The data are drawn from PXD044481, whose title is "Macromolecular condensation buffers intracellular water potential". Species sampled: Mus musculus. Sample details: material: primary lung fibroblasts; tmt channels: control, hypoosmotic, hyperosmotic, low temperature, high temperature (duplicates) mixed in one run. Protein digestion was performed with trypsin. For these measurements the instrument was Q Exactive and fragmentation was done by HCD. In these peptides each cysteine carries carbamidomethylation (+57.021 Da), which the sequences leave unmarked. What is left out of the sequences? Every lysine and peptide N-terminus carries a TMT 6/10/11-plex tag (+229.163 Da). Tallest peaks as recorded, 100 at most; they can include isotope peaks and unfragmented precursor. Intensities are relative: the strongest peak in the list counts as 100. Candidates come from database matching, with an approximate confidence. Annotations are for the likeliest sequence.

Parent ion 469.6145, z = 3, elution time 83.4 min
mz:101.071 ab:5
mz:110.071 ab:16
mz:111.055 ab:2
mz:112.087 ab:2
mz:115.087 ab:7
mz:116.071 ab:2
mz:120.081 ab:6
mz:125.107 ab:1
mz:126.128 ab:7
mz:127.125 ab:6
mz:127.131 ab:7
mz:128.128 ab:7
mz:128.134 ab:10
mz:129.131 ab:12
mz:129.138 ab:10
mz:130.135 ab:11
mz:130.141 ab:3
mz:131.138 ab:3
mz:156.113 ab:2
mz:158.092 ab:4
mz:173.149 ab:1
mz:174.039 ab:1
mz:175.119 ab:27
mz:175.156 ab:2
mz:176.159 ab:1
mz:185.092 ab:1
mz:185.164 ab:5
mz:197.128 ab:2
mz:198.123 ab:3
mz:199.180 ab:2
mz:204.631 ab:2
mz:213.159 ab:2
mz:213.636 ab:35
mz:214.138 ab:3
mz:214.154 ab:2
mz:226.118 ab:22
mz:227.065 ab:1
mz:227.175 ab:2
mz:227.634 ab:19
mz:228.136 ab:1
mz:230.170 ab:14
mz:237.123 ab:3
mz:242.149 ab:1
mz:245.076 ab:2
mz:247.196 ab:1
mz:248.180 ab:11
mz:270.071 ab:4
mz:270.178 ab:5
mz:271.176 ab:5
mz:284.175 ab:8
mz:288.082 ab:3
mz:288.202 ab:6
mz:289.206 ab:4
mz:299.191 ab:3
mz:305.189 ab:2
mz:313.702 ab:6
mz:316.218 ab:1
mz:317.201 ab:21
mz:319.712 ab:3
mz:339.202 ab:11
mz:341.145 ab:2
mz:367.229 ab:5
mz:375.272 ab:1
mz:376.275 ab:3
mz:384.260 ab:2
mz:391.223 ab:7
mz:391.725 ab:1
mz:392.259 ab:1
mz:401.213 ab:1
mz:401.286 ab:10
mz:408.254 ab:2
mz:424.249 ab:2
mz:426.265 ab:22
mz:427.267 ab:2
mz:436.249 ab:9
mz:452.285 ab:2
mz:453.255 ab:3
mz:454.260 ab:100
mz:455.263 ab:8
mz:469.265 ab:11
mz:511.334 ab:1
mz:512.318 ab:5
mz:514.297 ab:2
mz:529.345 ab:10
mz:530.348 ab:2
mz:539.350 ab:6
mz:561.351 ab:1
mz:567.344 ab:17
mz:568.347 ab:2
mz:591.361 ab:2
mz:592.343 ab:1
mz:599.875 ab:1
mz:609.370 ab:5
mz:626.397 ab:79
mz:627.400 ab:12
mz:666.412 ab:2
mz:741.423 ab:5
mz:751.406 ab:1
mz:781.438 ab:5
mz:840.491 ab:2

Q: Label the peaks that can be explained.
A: y_1 (175.119) | y_2 (288.202) | y_3 (401.286) | y_4 (529.345) | y_5 (626.397) | y_5^2 (313.702) | y_6 (741.423) | y_7 (840.491) | b_1 (317.201) | b_2 (454.260) | b_2^2 (227.634) | b_3 (567.344) | b_3^2 (284.175) | b_4 (666.412) | b_5 (781.438) | b_5^2 (391.223) | y_1-NH3 (158.092) | y_2-NH3 (271.176) | y_3-NH3 (384.260) | y_4-H2O (511.334) | y_4-NH3 (512.318) | y_5-NH3 (609.370) | y_5-NH3^2 (305.189) | b_2-H2O (436.249) | a_2 (426.265) | a_3 (539.350) | LV-CO internal (185.164) | PQ-CO internal (198.123) | IL-CO internal (199.180) | LV internal (213.159) | QI-CO internal (214.154) | PQ internal (226.118) | IL internal (227.175) | QI internal (242.149) | PQI internal (339.202) | DPQ internal (341.145) | PQIL internal (452.285) | imm(Q) (101.071) | imm(H) (110.071) | imm(R-NH3) (112.087) | intact tag (230.170) | tag reporter (126.128) | tag reporter (127.125) | tag reporter (127.131) | tag reporter (128.128) | tag reporter (128.134) | tag reporter (129.131) | tag reporter (129.138) | tag reporter (130.135) | tag reporter (130.141) | tag reporter (131.138) | b_2^2+i (228.136) | b_5^2+i (391.725) | a_2+i (427.267) | b_2+i (455.263) | y_4+i (530.348) | b_3+i (568.347) | y_5+i (627.400)

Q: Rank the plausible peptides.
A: SHLVDPQILR [secure]

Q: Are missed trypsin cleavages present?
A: No site was missed.

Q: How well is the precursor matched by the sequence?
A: With a calculated m/z of 469.6154, the error comes to -2.0 ppm.